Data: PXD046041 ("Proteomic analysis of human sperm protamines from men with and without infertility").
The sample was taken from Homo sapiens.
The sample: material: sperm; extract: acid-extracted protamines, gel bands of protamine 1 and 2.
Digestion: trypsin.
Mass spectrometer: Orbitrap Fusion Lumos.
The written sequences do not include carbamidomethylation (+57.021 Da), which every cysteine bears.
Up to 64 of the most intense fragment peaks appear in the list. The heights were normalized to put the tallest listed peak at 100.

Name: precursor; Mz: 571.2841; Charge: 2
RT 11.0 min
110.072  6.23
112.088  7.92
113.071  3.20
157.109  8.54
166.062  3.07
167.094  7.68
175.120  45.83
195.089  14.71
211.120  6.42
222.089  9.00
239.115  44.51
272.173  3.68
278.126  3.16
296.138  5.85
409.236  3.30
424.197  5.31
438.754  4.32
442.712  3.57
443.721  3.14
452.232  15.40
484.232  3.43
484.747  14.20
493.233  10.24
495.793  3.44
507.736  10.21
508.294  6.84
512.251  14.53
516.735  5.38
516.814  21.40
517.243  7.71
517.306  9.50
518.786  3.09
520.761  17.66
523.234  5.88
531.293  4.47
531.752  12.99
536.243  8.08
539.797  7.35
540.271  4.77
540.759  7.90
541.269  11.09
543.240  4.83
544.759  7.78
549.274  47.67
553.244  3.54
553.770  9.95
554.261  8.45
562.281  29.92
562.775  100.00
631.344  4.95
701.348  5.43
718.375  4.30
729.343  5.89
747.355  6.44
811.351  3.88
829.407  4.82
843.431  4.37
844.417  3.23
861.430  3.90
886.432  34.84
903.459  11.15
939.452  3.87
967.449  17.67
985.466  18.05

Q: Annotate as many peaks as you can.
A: imm(H) (110.07) | imm(R-17) (112.09) | y1-18 (157.11) | int HG-28 (167.09) | y1 (175.12) | int HG (195.09) | a2 (211.12) | b2 (239.12) | b3-18 (278.13) | b3 (296.14) | b4 (424.20) | y7-17(2+) (443.72) | y7(2+) (452.23) | b8(2+) (484.23) | y8-17(2+) (512.25) | y8(2+) (520.76) | prec-18(2+) (562.28) | prec-17(2+) (562.78) | y4 (631.34) | y5-17 (701.35) | y5 (718.38) | b7 (811.35) | y6-17 (829.41) | y7-17 (886.43) | y7 (903.46) | a8 (939.45) | b8 (967.45)

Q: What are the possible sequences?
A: THGQSHYRR, probability 99%

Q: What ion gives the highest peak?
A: Peak m/z 562.775 -> prec-17(2+): the whole peptide after loss of ammonia.